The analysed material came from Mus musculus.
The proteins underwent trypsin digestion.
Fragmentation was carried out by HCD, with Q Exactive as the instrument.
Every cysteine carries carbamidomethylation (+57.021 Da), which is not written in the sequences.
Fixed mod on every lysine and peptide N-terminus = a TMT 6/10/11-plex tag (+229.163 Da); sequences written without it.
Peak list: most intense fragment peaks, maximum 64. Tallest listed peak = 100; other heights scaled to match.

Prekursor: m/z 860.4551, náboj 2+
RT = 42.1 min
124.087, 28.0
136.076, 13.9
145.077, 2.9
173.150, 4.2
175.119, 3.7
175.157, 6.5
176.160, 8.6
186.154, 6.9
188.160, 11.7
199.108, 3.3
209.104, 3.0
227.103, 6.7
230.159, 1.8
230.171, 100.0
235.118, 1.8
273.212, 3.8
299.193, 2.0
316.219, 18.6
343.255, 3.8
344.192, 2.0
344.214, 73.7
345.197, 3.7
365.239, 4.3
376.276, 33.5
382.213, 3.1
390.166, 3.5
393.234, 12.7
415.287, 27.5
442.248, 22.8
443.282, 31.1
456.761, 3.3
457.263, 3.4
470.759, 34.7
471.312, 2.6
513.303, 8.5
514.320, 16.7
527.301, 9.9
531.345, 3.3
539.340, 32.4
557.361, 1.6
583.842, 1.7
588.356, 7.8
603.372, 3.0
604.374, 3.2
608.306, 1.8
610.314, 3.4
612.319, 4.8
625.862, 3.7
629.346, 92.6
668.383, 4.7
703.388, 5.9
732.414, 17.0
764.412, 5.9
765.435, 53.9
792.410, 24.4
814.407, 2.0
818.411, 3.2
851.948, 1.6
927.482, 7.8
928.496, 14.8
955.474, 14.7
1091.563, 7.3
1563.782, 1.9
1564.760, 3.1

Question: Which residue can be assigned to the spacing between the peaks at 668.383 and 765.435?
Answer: The difference is 97.052, which corresponds to proline (P), residue mass 97.053.

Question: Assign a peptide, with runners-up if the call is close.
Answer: NVADYYPEYK [0.99]

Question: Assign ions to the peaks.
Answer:
  136.076 Imm-Y
  199.108 internal PE-CO
  227.103 internal PE
  230.171 whole tag
  316.219 a1
  344.214 b1
  376.276 y1
  390.166 internal YPE
  415.287 a2
  443.282 b2
  514.320 b3
  539.340 y2
  612.319 b4-NH3
  629.346 b4
  668.383 y3
  764.412 a5
  765.435 y4
  792.410 b5
  851.948 prec-NH3^2
  927.482 a6
  928.496 y5
  955.474 b6
  1091.563 y6

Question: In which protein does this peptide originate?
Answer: V-type proton ATPase subunit d 1 (Atp6v0d1, P51863), residues 266 to 275.

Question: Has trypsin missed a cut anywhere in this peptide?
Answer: No, none.